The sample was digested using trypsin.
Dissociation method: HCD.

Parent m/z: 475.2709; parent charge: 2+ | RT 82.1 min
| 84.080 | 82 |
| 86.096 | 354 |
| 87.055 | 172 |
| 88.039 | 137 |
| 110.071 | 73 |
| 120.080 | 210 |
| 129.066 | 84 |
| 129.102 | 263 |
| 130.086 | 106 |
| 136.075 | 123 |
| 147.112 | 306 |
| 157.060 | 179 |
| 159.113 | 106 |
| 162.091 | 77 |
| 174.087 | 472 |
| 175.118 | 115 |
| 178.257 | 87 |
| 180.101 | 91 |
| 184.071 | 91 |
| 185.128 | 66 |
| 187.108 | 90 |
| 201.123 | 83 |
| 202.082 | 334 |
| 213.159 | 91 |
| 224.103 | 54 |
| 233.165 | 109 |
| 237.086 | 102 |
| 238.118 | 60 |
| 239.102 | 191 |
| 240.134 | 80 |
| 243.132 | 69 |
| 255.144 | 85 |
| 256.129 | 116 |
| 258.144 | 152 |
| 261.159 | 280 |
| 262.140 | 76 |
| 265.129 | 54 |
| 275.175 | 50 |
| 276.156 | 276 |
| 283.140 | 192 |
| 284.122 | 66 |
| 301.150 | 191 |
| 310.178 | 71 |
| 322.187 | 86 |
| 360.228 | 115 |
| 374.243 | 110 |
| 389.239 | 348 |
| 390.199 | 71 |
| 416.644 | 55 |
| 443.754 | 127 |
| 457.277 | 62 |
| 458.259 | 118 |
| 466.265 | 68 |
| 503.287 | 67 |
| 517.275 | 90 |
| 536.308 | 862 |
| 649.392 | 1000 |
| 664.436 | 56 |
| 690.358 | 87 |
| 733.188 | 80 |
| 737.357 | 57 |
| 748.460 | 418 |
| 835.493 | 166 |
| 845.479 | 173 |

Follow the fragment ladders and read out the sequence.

Given a precursor m/z of 475.2709 and a charge of 2+, the neutral mass equals 948.527 Da.

y series, C-terminal end first, starting from the mass of water plus a proton (19.018):
y1 147.112: +128.094 = K
y2 276.156: +129.044 = E
y3 389.239: +113.083 = L/I
y4 536.308: +147.069 = F
y5 649.392: +113.084 = L/I
y6 748.460: +99.068 = V
y7 835.493: +87.033 = S
From the last y ion to the intact peptide (MH+): 114.04 = N

Reading the b ions from the N-terminus, with a proton (1.007) as the start:
b2 202.082: +201.075 = possibly N + S
b3 301.150: +99.068 = V

Sequence matched: NSVIFLEK (theoretical mass 948.528 Da). The mass differences alone cannot distinguish L from I.

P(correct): 0.99
Peaks accounted for:
84.080  K-NH3 immonium
86.096  L/I immonium
87.055  a1
120.080  F immonium
129.102  y1-H2O
130.086  y1-NH3
147.112  y1
159.113  SV-CO internal
174.087  a2
184.071  b2-H2O
187.108  SV internal
202.082  b2
213.159  VI internal
233.165  IF-CO internal
243.132  LE internal
258.144  y2-H2O
261.159  IF internal
276.156  y2
283.140  b3-H2O
284.122  b3-NH3
301.150  b3
360.228  VIF internal
374.243  IFL internal
389.239  y3
466.265  parent-H2O++
503.287  IFLE internal
536.308  y4
649.392  y5
748.460  y6
835.493  y7